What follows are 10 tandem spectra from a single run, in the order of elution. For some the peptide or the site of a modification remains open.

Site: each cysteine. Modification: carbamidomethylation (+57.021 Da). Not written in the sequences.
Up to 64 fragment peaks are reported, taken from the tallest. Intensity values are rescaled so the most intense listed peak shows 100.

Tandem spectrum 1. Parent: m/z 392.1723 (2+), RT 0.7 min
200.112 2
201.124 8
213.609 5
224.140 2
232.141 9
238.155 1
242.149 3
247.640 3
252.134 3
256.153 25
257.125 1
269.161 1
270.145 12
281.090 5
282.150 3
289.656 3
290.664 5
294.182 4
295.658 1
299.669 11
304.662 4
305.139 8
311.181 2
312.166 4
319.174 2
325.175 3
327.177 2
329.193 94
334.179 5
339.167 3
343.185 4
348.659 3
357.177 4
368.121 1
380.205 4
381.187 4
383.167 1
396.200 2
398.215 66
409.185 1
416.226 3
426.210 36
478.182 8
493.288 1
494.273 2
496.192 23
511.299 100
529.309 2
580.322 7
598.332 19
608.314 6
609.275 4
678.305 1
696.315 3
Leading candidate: SSLS[Phospho]PGR (favoured)
Fragment annotation:
201.124,int. SL
232.141,y2
256.153,y5-H3PO4 2+
270.145,b3-H2O
281.090,int. LS[Phospho]
299.669,y6-H3PO4 2+
305.139,y5 2+
311.181,y3-H2O
312.166,y3-NH3
329.193,y3
343.185,precursor-H3PO4 2+
348.659,y6 2+
357.177,b4-H3PO4
368.121,int. SLS[Phospho]
383.167,precursor-H2O 2+
398.215,y4-H3PO4
478.182,y4-H2O
496.192,y4
511.299,y5-H3PO4
598.332,y6-H3PO4
609.275,y5
696.315,y6

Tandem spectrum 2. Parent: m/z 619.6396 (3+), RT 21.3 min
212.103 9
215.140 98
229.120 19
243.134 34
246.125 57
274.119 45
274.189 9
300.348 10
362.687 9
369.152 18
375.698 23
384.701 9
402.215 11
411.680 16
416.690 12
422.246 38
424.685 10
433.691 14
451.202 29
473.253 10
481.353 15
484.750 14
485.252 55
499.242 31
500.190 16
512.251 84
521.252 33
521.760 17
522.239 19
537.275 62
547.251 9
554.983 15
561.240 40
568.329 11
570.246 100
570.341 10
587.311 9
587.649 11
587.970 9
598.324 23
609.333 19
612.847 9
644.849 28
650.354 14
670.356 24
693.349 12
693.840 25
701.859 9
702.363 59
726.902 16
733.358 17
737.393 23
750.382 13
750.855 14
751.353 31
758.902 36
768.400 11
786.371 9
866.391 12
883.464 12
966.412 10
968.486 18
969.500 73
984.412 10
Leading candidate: no peptide assigned

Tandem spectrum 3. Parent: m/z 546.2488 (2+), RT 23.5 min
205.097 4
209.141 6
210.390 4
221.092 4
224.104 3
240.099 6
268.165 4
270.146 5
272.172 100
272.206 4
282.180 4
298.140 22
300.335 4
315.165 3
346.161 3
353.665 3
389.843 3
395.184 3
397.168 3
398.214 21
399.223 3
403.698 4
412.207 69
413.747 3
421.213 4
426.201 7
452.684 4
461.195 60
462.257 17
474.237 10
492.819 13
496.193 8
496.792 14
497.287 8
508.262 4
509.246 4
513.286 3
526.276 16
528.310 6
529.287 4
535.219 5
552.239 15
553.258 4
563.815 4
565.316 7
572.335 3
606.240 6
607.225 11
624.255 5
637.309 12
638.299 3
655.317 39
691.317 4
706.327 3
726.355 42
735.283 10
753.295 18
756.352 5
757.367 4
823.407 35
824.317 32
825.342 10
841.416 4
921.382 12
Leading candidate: unidentified

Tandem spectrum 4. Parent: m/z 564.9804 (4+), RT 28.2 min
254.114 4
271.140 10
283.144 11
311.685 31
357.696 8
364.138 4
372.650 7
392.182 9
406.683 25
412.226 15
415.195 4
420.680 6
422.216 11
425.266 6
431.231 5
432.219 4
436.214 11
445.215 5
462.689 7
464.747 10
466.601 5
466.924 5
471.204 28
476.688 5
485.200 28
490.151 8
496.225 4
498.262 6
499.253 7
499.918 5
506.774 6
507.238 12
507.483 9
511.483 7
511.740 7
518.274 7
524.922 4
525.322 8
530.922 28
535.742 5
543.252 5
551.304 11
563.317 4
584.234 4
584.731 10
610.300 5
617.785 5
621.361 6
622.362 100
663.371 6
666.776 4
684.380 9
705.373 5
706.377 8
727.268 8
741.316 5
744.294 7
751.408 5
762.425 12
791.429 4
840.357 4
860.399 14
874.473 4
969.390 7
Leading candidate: REEQT[Phospho]DTS[Phospho]DGESVTHHIR (uncertain); REEQTDT[Phospho]S[Phospho]DGESVTHHIR (outside chance); REEQT[Phospho]DT[Phospho]SDGESVTHHIR (outside chance)
Fragment annotation under the best match:
415.195,b3
425.266,y3
518.274,y9 2+
543.252,b4
610.300,y11-H3PO4 2+
663.371,y5
741.316,b6-H3PO4
762.425,y6

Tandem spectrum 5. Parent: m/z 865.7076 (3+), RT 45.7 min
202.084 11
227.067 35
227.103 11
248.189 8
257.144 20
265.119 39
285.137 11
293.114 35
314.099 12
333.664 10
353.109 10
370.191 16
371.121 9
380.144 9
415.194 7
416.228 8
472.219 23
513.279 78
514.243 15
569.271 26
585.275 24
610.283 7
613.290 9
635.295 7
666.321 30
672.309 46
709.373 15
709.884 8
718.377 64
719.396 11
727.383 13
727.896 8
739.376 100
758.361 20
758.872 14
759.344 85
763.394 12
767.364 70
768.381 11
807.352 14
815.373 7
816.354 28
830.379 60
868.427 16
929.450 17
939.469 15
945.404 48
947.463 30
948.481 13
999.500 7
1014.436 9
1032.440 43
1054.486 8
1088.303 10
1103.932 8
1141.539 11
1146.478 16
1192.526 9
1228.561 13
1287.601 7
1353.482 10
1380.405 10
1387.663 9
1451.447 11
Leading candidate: REEGPPPPS[Phospho]PDGASSDAEPEPPSGR (uncertain); REEGPPPPSPDGASS[Phospho]DAEPEPPSGR (outside chance); REEGPPPPSPDGAS[Phospho]SDAEPEPPSGR (outside chance)
Fragment annotation under the best match:
257.144,y5 2+
285.137,b5 2+
333.664,b6 2+
370.191,y7 2+
415.194,b3
416.228,y4
472.219,b4
513.279,y5
569.271,b5
635.295,b13-H3PO4 2+
666.321,b6
739.376,y7
815.373,b17-H3PO4 2+
868.427,y8
929.450,b9-H3PO4
939.469,y9
1054.486,y10
1141.539,b11-H3PO4
1146.478,y23-H2O 2+
1228.561,y12

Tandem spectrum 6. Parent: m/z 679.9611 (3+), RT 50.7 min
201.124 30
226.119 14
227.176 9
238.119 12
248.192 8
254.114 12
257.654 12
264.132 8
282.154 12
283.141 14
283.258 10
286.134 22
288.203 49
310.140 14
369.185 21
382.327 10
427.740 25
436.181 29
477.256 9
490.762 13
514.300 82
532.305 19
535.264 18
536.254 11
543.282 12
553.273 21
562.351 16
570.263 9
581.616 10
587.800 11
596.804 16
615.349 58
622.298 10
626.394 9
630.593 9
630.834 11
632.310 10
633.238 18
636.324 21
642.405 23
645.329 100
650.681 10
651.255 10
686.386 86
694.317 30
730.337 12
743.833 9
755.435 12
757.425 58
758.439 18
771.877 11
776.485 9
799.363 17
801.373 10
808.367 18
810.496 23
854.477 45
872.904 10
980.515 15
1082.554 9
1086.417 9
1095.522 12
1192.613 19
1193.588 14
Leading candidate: GNKS[Phospho]PSPPDGS[Phospho]PAATPEIR (probable); GNKSPS[Phospho]PPDGS[Phospho]PAATPEIR (outside chance)
Matched intensity: 56%
Fragment annotation under the best match:
257.654,y4 2+
282.154,b3-H2O
283.141,b3-NH3
288.203,y2
310.140,int. PPD
369.185,b4-H3PO4
427.740,y8 2+
490.762,y10-H3PO4 2+
514.300,y4
553.273,b6-H3PO4
596.804,y12-H3PO4 2+
615.349,y5
633.238,b6-H2O
645.329,y13-H3PO4 2+
651.255,b6
686.386,y6
694.317,y13 2+
757.425,y7
854.477,y8
980.515,y10-H3PO4
1192.613,y12-H3PO4

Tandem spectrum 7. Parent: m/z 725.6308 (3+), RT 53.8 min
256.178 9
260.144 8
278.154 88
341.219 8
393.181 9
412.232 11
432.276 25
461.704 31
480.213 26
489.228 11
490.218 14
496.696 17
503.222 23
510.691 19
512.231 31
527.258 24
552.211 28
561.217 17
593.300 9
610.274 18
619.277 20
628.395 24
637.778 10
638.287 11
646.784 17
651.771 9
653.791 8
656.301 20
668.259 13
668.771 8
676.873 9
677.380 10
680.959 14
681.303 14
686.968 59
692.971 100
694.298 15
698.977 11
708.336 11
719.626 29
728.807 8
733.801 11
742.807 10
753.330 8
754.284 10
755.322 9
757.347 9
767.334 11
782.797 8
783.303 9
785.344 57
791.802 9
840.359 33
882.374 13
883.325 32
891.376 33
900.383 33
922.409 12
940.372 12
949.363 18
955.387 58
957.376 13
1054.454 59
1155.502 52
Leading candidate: RVSS[Phospho]DEEHTVDSCISDMK (uncertain); RVS[Phospho]SDEEHTVDSCISDMK (uncertain)
Fragment annotation under the best match:
256.178,b2
260.144,y2-H2O
278.154,y2
393.181,y3
412.232,b4-H3PO4
461.704,b8-H3PO4 2+
480.213,y4
510.691,b8 2+
512.231,b9-H3PO4 2+
527.258,b5-H3PO4
552.211,b9-H2O 2+
561.217,b9 2+
593.300,y5
619.277,b11-H3PO4 2+
637.778,y11-H2O 2+
646.784,y11 2+
656.301,b6-H3PO4
668.259,b11 2+
692.971,precursor-H3PO4 3+
719.626,precursor-H2O 3+
742.807,b13-H3PO4 2+
753.330,y6
754.284,b6
782.797,b13-H2O 2+
783.303,b13-H2O 2+ iso1
785.344,b7-H3PO4
791.802,b13 2+
840.359,y7
883.325,b7
900.383,b16-H3PO4 2+
922.409,b8-H3PO4
940.372,b16-H2O 2+
949.363,b16 2+
955.387,y8
1054.454,y9
1155.502,y10

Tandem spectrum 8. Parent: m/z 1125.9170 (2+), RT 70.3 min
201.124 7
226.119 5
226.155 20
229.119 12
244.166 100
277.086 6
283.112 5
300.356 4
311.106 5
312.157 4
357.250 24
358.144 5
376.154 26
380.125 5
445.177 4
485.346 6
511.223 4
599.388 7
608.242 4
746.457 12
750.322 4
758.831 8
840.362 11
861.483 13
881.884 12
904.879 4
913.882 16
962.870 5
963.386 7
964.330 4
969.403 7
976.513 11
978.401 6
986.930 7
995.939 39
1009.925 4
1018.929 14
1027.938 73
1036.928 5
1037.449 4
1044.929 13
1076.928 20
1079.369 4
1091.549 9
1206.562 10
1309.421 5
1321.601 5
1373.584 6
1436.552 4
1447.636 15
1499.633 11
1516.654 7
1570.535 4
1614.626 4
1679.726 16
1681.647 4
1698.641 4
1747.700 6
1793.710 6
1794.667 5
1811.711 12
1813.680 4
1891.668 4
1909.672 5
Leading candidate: VEM[Oxidation]YS[Phospho]GS[Phospho]DDDDDFNKLPK (secure)
Matched intensity: 48%
Fragment annotation:
201.124,a2
226.155,y2-H2O
229.119,b2
244.166,y2
277.086,int. EM[Oxidation]
283.112,int. M[Oxidation]Y-CO
311.106,int. M[Oxidation]Y
312.157,b3-CH4SO
357.250,y3
358.144,b3-H2O
376.154,b3
485.346,y4
599.388,y5
608.242,b5-H3PO4
746.457,y6
861.483,y7
962.870,y16-H3PO4 2+
976.513,y8
1076.928,precursor-H3PO4 2+
1091.549,y9
1206.562,y10
1321.601,y11
1447.636,y13-H3PO4
1614.626,y14-H3PO4
1909.672,b16-H3PO4

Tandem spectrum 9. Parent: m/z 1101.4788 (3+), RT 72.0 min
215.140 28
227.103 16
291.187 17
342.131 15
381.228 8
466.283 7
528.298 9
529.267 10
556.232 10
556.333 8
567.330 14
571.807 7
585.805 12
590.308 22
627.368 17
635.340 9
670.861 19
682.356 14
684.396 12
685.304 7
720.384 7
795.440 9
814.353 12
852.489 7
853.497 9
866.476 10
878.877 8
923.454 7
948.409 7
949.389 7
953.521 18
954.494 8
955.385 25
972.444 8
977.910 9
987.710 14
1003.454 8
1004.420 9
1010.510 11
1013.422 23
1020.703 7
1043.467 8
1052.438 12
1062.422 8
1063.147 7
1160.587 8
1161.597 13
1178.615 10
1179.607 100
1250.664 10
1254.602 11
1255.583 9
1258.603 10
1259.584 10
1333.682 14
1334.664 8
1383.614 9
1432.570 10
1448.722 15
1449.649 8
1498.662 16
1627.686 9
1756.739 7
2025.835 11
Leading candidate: not identified

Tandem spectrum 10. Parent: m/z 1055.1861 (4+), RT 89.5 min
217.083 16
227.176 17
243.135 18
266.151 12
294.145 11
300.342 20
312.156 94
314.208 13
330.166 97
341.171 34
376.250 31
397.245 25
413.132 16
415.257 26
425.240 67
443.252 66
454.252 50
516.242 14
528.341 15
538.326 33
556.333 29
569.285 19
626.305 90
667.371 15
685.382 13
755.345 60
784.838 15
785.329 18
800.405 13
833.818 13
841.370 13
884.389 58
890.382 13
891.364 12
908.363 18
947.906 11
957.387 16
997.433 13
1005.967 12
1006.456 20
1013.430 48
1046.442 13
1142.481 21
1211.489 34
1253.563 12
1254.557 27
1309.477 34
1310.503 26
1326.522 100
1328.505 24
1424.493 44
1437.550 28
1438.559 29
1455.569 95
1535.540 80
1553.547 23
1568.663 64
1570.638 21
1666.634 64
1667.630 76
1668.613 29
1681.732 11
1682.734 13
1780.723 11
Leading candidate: no confident match

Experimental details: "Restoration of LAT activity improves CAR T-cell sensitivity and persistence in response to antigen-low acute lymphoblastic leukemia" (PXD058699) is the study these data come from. The sample was obtained from Homo sapiens. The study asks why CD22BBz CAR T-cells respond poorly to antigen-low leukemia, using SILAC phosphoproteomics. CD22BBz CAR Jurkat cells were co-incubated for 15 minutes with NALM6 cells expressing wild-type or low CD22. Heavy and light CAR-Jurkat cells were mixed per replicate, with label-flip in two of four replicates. Recorded for this sample: strain: Jurkat (CD22BBz CAR clone) co-incubated with NALM6; material: cells; time: 15 min co-incubation; extract: phosphopeptides (TiO2 and Fe-NTA enrichment); fraction: high pH fraction 6. Digestion: trypsin. Measured on Q Exactive HF-X (HCD).